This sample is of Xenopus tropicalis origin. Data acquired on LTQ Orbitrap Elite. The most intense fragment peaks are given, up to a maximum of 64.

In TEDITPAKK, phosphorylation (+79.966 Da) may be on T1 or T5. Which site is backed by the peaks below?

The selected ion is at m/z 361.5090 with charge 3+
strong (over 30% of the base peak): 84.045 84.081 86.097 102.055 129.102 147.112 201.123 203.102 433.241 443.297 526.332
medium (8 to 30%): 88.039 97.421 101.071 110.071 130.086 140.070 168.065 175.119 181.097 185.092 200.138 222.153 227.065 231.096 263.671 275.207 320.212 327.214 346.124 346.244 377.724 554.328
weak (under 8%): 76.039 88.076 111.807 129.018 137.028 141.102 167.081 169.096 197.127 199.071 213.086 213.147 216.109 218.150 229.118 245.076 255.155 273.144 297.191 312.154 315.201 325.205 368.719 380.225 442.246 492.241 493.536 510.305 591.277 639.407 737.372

Site: T5. Peptide: TEDIT[Phospho]PAKK. b2 at 231.096 and b3 at 346.124: consistent with T5, not with T1.

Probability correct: 99%
Explained peaks: y1-H2O (129.102); K-NH3 immonium (84.081); E-H2O immonium (84.045); L/I immonium (86.097); a2 (203.102); y4 (443.297); y1 (147.112); y5-H3PO4 (526.332); E immonium (102.055); y1-NH3 (130.086); b2 (231.096); y5-H3PO4++ (263.671); y3 (346.244); y7-H3PO4++ (377.724); y2 (275.207); D immonium (88.039); y4++ (222.153); y6-H3PO4++ (320.212); b3 (346.124); PAK internal (297.191); y8-H3PO4++ (442.246); b2-H2O (213.086)